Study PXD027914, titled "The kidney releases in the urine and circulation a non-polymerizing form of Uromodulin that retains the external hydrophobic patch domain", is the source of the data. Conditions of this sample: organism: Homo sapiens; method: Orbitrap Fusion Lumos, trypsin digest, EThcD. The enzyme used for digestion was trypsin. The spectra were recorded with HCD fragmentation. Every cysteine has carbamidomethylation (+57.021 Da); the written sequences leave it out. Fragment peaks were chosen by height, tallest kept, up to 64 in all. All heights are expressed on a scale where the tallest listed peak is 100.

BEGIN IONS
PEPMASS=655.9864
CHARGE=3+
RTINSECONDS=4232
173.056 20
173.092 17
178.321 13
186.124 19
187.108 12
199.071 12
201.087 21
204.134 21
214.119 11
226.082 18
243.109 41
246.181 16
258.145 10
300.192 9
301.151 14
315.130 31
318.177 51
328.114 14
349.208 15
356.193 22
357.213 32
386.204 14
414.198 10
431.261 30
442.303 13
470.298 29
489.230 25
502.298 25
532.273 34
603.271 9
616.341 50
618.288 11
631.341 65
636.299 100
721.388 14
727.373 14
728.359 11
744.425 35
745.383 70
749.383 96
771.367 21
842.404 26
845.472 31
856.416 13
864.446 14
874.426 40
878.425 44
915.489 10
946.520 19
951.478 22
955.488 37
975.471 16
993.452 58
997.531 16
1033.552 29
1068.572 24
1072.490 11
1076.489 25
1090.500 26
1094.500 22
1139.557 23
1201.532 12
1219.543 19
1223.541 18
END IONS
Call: AENVGETTMSTTLVNGDVK, probability 99%
Mods: none
Calculated mass: 1964.9361 Da
Precursor error: +0.7 ppm
Share of listed intensity explained: 22%
Bond coverage: 10 of 18
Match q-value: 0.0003
Order taken from the database: A1-E2, G5-M9, N15-D17, V18-K19
Assigned peaks: 631.341 (y6) | 874.426 (y17-H2O^2+) | 744.425 (y7) | 532.273 (y5) | 315.130 (b3) | 845.472 (y8) | 1033.552 (y10) | 201.087 (b2) | 946.520 (y9) | 173.092 (a2) | 246.181 (y2) | 386.204 (a4) | 414.198 (b4)
Probable second peptide in the scan: NQILAGFEYQK/2 at m/z 655.84, with 243.109 (b2) | 356.193 (b3) | 771.367 (y6) | 842.404 (y7) | 955.488 (y8) | 1068.572 (y9)